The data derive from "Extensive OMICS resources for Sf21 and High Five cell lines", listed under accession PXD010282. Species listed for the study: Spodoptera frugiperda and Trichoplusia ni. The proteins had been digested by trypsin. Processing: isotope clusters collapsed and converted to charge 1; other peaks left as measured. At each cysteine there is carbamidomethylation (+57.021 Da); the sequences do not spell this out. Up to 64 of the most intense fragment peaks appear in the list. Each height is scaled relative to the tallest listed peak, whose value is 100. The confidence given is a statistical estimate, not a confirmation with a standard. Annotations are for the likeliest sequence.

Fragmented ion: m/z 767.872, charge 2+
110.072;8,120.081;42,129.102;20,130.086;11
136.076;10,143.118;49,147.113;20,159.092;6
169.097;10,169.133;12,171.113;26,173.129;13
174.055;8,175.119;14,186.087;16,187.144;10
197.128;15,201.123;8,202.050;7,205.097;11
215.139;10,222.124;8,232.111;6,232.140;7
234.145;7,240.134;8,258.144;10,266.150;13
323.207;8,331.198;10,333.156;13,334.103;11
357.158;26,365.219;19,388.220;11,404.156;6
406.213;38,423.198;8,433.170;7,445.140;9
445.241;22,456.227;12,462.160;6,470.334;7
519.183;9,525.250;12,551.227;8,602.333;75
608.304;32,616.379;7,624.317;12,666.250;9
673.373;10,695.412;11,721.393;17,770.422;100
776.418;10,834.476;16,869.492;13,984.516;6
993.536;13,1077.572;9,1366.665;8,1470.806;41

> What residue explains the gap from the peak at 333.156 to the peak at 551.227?
The residue mass of tryptophan (W) with dioxidation is 218.069, which matches the gap of 218.071.

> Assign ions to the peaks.
147.113 y(1) +K; 406.213 y(3) +CV; 602.333 y(5) +PV; 673.373 y(6) +A; 770.422 y(7) +P; 869.492 y(8) +V; 984.516 y(9) +D; 205.097 b(2) +FG; 333.156 b(3) +Q; 551.227 b(4) +W[+31.9898]; 666.250 b(5) +D; 129.102 y(1)-H2O; 130.086 y(1)-NH3; 266.150 internal PAP; 357.158 internal PVC; 365.219 internal VPAP; 404.156 internal GQW[+31.9898]; 433.170 internal W[+31.9898]DV; 456.227 internal PVCV; 462.160 internal QW[+31.9898]D; 519.183 internal GQW[+31.9898]D; 525.250 internal PAPVC; 624.317 internal PAPVCV; 120.081 Imm-F; 159.092 Imm-W

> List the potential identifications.
  FGQW[+31.9898]DVPAPVCVK - probable

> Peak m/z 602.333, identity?
m/z 602.333 corresponds to y(5), i.e. the last 5 residues (PVCVK), charge 1+.